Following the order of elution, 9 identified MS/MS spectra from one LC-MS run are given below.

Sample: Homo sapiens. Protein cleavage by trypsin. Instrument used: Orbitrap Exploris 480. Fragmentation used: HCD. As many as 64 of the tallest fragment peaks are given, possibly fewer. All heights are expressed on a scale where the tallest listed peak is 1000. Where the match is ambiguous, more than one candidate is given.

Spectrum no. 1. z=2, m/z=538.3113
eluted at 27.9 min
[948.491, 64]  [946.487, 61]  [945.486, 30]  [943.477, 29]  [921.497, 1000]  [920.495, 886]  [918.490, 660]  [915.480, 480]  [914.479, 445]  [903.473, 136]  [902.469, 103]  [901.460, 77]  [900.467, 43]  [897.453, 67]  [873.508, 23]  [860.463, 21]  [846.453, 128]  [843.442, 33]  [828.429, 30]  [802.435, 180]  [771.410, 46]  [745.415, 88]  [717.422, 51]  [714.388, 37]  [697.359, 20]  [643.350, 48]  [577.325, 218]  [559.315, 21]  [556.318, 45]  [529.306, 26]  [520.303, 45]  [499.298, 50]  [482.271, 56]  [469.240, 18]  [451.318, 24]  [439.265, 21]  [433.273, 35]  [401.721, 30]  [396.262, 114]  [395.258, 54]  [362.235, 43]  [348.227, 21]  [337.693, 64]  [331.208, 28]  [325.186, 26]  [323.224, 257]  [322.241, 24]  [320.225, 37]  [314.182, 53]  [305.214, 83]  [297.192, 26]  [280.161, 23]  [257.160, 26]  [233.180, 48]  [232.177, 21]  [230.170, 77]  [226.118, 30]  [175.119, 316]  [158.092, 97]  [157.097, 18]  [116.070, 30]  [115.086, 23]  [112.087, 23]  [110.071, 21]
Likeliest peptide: (+304.21)-GASGPAGVR
ID confidence: near certain, 99%
Formula: C39[13C]7H79N13[15N]2O14 | Precursor error: -2.4 ppm | Measured neutral mass: 1074.608 Da
Explained peaks: 112.087: immonium R-NH3, 158.092: y1-NH3, 175.119: y1, 226.118: internal GPA, 257.160: y2-NH3, 305.214: cleaved tag, 314.182: y3-NH3, 325.186: internal PAGV, 331.208: y3, 362.235: b1, 433.273: b2, 482.271: y5-NH3, 499.298: y5, 520.303: b3, 529.306: precursor-H2O²⁺, 556.318: y6, 559.315: b4-H2O, 577.325: b4, 643.350: y7, 697.359: y8-NH3, 714.388: y8, 717.422: a6, 745.415: b6, 802.435: b7

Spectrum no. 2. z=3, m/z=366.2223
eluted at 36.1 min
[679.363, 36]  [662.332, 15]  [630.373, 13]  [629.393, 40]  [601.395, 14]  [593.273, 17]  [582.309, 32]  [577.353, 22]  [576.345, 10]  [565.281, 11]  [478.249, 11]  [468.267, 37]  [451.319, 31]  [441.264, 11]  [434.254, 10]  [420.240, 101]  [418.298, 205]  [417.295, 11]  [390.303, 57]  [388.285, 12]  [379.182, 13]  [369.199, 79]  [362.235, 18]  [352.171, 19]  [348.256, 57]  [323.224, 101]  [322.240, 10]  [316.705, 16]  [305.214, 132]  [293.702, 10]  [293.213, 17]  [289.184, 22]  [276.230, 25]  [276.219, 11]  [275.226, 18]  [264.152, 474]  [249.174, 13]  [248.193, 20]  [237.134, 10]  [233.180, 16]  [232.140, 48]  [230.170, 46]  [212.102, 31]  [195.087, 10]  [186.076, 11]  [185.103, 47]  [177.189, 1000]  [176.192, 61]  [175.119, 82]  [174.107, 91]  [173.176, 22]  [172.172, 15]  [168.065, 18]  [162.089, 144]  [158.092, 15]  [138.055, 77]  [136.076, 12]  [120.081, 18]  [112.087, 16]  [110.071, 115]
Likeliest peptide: (+304.21)-LPNVHGR
ID confidence: near certain, 99%
Formula: C42[13C]7H82N14[15N]2O12 | Precursor error: -2.1 ppm | Measured neutral mass: 1095.645 Da
Explained peaks: 110.071: immonium H, 112.087: immonium R-NH3, 158.092: y1-NH3, 175.119: y1, 185.103: y3²⁺, 232.140: y2, 305.214: cleaved tag, 352.171: y3-NH3, 369.199: y3, 390.303: a1, 418.298: b1, 468.267: y4, 565.281: y5-NH3, 582.309: y5, 601.395: a3, 629.393: b3, 662.332: y6-NH3, 679.363: y6

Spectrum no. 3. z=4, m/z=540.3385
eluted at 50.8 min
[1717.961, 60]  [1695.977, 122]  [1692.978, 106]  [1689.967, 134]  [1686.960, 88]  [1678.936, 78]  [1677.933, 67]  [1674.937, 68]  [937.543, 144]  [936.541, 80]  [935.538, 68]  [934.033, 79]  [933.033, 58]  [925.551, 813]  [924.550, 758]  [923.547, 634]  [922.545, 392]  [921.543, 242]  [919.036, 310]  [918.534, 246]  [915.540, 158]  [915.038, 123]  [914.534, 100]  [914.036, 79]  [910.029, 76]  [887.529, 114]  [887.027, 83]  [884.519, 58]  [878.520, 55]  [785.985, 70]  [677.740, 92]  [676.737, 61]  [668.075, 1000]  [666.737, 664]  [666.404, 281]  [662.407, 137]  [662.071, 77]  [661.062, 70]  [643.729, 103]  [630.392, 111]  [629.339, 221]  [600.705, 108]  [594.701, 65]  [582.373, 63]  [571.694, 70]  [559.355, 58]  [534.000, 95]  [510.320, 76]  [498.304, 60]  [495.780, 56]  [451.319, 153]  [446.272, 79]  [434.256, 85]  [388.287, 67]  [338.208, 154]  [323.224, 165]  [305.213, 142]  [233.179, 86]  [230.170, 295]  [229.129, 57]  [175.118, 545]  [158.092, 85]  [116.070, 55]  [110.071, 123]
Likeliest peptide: (+304.21)-EK(+304.21)ETK(+304.21)ALSLAR
ID confidence: very likely, 90%
Formula: C77[13C]21H171N19[15N]6O27 | Precursor error: -2.5 ppm | Measured neutral mass: 2157.325 Da
Explained peaks: 158.092: y1-NH3, 175.118: y1, 229.129: y2-NH3, 305.213: cleaved tag, 434.256: b1, 446.272: y4, 498.304: b3²⁺, 510.320: b5³⁺, 534.000: b6³⁺, 559.355: y5, 571.694: b7³⁺, 582.373: y8²⁺, 600.705: b8³⁺, 630.392: y6

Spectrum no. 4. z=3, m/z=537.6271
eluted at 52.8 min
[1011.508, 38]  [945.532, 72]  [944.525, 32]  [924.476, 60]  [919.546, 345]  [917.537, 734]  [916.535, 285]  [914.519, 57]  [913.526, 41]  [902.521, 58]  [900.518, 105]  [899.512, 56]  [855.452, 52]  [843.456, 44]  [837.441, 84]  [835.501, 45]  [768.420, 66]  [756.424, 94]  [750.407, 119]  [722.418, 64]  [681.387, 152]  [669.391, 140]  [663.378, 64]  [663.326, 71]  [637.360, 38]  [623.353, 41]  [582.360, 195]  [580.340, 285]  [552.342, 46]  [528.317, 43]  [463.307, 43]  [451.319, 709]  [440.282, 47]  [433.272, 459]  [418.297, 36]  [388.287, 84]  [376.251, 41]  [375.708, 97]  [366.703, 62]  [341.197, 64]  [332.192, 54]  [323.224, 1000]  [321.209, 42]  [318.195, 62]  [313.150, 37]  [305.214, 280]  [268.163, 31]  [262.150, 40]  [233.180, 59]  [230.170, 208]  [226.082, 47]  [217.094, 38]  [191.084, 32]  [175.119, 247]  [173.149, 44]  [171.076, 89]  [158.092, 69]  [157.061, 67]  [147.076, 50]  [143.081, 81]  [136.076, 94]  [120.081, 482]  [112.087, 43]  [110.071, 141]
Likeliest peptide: (+304.21)-QFTSSSSMK(+304.21)
ID confidence: near certain, 99%
Formula: C57[13C]14H117N13[15N]4O22S | Precursor error: -2.2 ppm | Measured neutral mass: 1609.859 Da
Explained peaks: 120.081: immonium F, 305.214: cleaved tag, 433.272: b1, 451.319: y1, 552.342: a2, 580.340: b2, 582.360: y2, 663.378: b3-H2O, 669.391: y3, 681.387: b3, 750.407: b4-H2O, 756.424: y4, 768.420: b4, 837.441: b5-H2O, 843.456: y5, 855.452: b5, 924.476: b6-H2O, 1011.508: b7-H2O

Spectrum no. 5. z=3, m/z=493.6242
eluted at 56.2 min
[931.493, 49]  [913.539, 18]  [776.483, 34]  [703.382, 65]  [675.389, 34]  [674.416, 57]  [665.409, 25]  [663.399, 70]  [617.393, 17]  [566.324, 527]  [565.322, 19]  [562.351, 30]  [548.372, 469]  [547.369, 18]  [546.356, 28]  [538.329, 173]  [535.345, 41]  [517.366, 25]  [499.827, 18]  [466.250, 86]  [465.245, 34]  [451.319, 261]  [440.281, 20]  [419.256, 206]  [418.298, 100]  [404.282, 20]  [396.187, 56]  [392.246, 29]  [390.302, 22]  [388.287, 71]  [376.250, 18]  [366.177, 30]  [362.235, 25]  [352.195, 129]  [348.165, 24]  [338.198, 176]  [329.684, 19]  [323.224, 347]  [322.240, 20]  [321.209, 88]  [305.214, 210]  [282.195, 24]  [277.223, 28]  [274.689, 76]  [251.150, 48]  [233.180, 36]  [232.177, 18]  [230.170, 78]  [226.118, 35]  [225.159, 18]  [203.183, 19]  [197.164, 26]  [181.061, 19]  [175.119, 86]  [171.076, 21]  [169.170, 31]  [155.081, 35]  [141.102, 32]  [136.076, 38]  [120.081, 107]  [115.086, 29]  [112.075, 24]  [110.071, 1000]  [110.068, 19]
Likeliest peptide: (+304.21)-NFHLDPK(+304.21)
ID confidence: near certain, 99%
Formula: C56[13C]14H109N13[15N]4O17 | Precursor error: -2.1 ppm | Measured neutral mass: 1477.851 Da
Explained peaks: 110.071: immonium H, 120.081: immonium F, 251.150: internal HL, 274.689: y2²⁺, 305.214: cleaved tag, 352.195: b3²⁺, 366.177: internal HLD, 419.256: b1, 451.319: y1, 466.250: b5²⁺, 538.329: a2, 548.372: y2, 566.324: b2, 663.399: y3, 675.389: a3, 703.382: b3, 776.483: y4, 913.539: y5, 931.493: b5

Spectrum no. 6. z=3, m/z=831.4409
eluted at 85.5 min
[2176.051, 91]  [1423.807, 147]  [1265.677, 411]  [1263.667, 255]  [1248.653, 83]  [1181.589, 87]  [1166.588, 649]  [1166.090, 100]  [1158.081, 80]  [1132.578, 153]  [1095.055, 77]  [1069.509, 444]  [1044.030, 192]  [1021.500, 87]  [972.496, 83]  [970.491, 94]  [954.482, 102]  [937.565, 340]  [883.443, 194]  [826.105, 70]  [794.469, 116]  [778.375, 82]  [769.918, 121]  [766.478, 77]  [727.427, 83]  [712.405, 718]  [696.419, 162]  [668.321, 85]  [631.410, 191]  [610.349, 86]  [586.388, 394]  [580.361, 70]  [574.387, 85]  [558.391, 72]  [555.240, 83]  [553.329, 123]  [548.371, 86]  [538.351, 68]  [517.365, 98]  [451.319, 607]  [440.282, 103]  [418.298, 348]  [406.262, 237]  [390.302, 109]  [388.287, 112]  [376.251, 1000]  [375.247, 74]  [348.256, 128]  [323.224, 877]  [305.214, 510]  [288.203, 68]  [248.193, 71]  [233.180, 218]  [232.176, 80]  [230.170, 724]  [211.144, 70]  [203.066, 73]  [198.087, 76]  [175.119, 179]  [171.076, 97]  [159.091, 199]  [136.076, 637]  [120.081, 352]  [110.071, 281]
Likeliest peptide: (+304.21)-TFGSGEADC(+57.02)GLRPLFEK(+304.21)
ID confidence: near certain, 99%
Formula: C98[13C]14H176N24[15N]4O33S | Precursor error: -0.7 ppm | Measured neutral mass: 2491.301 Da
Explained peaks: 120.081: immonium F, 305.214: cleaved tag, 406.262: b1, 451.319: y1, 553.329: b2, 580.361: y2, 610.349: b3, 712.405: y9²⁺, 727.427: y3, 769.918: y10²⁺, 778.375: b12²⁺, 883.443: b6, 937.565: y5, 954.482: b7, 970.491: y15²⁺, 1021.500: b16²⁺, 1044.030: y16²⁺, 1069.509: b8, 1423.807: y9

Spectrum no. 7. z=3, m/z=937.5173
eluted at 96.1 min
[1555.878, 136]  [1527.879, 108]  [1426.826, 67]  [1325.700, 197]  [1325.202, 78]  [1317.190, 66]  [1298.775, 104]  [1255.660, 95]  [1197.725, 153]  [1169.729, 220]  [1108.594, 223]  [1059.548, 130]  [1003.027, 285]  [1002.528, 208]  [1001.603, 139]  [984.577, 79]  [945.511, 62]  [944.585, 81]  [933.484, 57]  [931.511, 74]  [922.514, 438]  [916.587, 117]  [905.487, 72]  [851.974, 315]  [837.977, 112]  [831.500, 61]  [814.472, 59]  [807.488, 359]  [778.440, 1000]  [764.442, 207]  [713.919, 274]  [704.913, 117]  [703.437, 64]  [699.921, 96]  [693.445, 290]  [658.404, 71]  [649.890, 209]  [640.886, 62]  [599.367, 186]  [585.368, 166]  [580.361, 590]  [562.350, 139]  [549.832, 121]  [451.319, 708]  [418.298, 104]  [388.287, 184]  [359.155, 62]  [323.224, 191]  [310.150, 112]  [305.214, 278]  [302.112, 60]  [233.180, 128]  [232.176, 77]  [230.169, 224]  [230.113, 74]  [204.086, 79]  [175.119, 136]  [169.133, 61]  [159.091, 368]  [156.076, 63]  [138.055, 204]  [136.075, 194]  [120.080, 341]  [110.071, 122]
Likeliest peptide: (+304.21)-LREQLGPVTQEFWDNLEK(+304.21)
ID confidence: near certain, 99%
Formula: C115[13C]14H202N28[15N]4O37 | Precursor error: +1.5 ppm | Measured neutral mass: 2809.530 Da
Explained peaks: 120.080: immonium F, 159.091: immonium W, 230.113: internal TQ, 302.112: internal WD, 305.214: cleaved tag, 359.155: internal TQE, 418.298: b1, 451.319: y1, 549.832: b7²⁺, 562.350: y2-H2O, 580.361: y2, 599.367: b8²⁺, 640.886: b9-H2O²⁺, 649.890: b9²⁺, 693.445: y3, 703.437: b3, 704.913: b10-H2O²⁺, 713.919: b10²⁺, 778.440: b11²⁺, 807.488: y4, 814.472: b4-NH3, 831.500: b4, 851.974: b12²⁺, 916.587: a5, 922.514: y5, 931.511: precursor-H2O³⁺, 944.585: b5, 984.577: b6-NH3, 1001.603: b6, 1002.528: b14²⁺, 1003.027: b14²⁺ M+1, 1059.548: b15²⁺, 1108.594: y6, 1169.729: a8, 1197.725: b8, 1255.660: y7, 1298.775: b9, 1426.826: b10, 1527.879: a11, 1555.878: b11

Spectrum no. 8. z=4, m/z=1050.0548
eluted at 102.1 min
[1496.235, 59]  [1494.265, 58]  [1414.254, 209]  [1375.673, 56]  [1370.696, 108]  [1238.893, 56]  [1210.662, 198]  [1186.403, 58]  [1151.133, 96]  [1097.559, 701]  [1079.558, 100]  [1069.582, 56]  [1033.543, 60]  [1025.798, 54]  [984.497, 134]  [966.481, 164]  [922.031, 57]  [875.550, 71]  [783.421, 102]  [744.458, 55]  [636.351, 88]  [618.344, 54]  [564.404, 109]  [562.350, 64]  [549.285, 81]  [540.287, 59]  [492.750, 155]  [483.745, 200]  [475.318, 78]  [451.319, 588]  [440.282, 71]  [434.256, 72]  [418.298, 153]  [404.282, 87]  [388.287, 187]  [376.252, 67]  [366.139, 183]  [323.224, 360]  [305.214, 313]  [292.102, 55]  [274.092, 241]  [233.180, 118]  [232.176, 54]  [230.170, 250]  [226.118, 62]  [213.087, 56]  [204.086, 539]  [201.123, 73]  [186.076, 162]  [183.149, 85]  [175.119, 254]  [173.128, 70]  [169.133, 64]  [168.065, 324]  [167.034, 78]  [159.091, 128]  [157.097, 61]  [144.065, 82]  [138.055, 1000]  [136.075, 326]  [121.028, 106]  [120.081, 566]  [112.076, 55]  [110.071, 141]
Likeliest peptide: (+304.21)-ETTFNSLLC(+57.02)PSGGEVSEELSLK(+304.21)LPPNVVEESAR
ID confidence: very likely, 90%
Formula: C170[13C]14H300N42[15N]4O62S | Precursor error: +2.2 ppm | Measured neutral mass: 4196.190 Da
Explained peaks: 120.081: immonium F, 175.119: y1, 305.214: cleaved tag, 434.256: b1, 549.285: y10²⁺, 618.344: b3-H2O, 636.351: b3, 783.421: b4, 922.031: y14²⁺, 966.481: b6-H2O, 984.497: b6, 1079.558: b7-H2O, 1151.133: y18²⁺, 1210.662: b8, 1370.696: b9, 1414.254: y24²⁺, 1494.265: b22²⁺

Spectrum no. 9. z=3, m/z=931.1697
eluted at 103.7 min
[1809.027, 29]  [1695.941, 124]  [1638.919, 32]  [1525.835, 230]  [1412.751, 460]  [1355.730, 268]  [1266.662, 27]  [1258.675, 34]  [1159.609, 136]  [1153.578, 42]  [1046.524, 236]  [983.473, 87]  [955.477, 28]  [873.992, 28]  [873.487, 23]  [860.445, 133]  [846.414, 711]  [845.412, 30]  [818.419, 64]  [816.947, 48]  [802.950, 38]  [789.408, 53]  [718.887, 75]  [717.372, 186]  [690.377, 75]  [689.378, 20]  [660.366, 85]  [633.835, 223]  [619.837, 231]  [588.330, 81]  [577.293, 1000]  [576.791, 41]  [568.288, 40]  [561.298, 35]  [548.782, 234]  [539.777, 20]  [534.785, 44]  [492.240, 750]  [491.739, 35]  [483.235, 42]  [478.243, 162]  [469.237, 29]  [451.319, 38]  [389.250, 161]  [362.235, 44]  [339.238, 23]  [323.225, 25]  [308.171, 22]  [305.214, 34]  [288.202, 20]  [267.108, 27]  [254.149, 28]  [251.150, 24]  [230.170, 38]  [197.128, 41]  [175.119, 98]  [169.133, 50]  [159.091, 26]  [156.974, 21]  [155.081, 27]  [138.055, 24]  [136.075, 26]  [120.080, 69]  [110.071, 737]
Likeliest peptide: (+304.21)-GPEEEHLGILGPVIWAEVGDTIR
ID confidence: near certain, 99%
Formula: C120[13C]7H200N30[15N]2O38 | Precursor error: -0.1 ppm | Measured neutral mass: 2790.487 Da
Explained peaks: 110.071: immonium H, 155.081: internal GP, 159.091: immonium W, 169.133: internal PV-CO, 175.119: y1, 197.128: internal PV, 251.150: internal HL, 254.149: internal GPV, 267.108: internal EH, 288.202: y2, 305.214: cleaved tag, 308.171: internal HLG, 362.235: b1, 389.250: y3, 483.235: b6-H2O²⁺, 492.240: b6²⁺, 539.777: b7-H2O²⁺, 548.782: b7²⁺, 561.298: y5, 568.288: b8-H2O²⁺, 577.293: b8²⁺, 588.330: b3, 633.835: b9²⁺, 660.366: y6, 689.378: a4, 690.377: b10²⁺, 717.372: b4, 718.887: b11²⁺, 789.408: y7, 816.947: b13²⁺, 818.419: a5, 846.414: b5, 860.445: y8, 873.487: b14²⁺, 873.992: b14²⁺ M+1, 955.477: a6, 983.473: b6, 1046.524: y9, 1153.578: b8, 1159.609: y10, 1258.675: y11, 1266.662: b9, 1355.730: y12, 1412.751: y13, 1525.835: y14, 1638.919: y15, 1695.941: y16, 1809.027: y17